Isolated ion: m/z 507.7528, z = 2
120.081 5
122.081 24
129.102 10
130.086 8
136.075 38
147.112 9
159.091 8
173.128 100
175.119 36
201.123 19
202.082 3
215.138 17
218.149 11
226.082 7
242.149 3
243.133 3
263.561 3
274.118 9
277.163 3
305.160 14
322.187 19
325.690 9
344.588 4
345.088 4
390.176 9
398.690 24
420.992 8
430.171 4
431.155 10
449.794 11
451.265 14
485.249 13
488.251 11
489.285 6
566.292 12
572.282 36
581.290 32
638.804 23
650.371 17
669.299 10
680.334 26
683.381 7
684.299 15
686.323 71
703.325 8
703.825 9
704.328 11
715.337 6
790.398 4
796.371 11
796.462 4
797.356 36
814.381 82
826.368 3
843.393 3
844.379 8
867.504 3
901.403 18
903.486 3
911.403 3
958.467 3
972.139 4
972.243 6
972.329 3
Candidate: SLQNSYFR
Posterior probability: 99%
Elemental formula: C45H67N13O14 | Precursor error: -2.0 ppm | Intensity explained: 55% | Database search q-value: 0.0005 | Taxon: Spironucleus salmonicida | Precursor neutral mass: 1013.491 Da | Order not shown by the fragments: S1-L2
Fragment matches:
173.128 → a2
814.381 → y6
686.323 → y5
136.075 → immonium Y
797.356 → y6-NH3
572.282 → y4
175.119 → y1
398.690 → y6-H2O^2
201.123 → b2
322.187 → y2
305.160 → y2-NH3
485.249 → y3
796.371 → y6-H2O
669.299 → y5-NH3
120.081 → immonium F
202.082 → internal NS
242.149 → internal LQ

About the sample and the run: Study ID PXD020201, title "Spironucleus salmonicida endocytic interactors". Origin (species): Spironucleus salmonicida. Peptides were produced with trypsin as the protease. The spectra were recorded on Orbitrap Fusion Lumos.